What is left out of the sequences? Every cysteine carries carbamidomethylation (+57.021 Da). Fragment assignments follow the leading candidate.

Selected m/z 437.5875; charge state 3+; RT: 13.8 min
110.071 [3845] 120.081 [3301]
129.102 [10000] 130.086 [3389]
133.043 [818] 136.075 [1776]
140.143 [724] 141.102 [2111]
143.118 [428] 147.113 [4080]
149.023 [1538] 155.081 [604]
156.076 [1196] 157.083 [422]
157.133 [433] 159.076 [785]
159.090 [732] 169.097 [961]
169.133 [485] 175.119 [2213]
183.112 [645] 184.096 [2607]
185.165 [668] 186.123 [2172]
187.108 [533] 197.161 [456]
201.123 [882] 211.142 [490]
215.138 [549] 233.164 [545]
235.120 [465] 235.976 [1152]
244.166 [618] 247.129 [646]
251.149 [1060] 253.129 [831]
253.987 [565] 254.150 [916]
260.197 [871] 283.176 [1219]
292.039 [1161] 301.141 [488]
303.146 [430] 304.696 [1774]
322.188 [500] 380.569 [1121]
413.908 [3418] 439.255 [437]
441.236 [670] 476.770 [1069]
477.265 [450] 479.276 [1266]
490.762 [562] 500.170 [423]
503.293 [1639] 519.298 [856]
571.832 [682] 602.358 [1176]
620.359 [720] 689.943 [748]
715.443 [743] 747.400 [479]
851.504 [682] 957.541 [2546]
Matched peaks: {"147.113": "y1 +K", "260.197": "y2 +I", "519.298": "y4 +CV", "747.400": "y5 +K[+100.0160]", "957.541": "y7 +PL", "479.276": "y7^2", "571.832": "y9^2 +GK", "620.359": "y10^2 +P", "413.908": "y10^3", "169.097": "b2 +AP", "129.102": "y1-H2O", "130.086": "y1-NH3", "141.102": "a2", "283.176": "int PGK", "439.255": "int PLK[+100.0160]", "133.043": "Imm-C(cam)"}
Best match: APGKPLK[+100.0160]CVIK - high
Share of listed intensity explained: 41%; Backbone bonds with an ion: 7 of 10; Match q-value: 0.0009; Protein's organism: Mus musculus; Order taken from the database: G3-K4, P5-L6, C8-V9

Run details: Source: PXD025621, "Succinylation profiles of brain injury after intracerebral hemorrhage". Origin (species): Mus musculus. The sample: strain: C57BL/6; material: brain tissue; treatment: sham (saline injection); time: 3 days after surgery; extract: succinyllysine-enriched peptides. Enzyme used for proteolysis: trypsin. Instrument used: Q Exactive HF. Fragmentation used: HCD.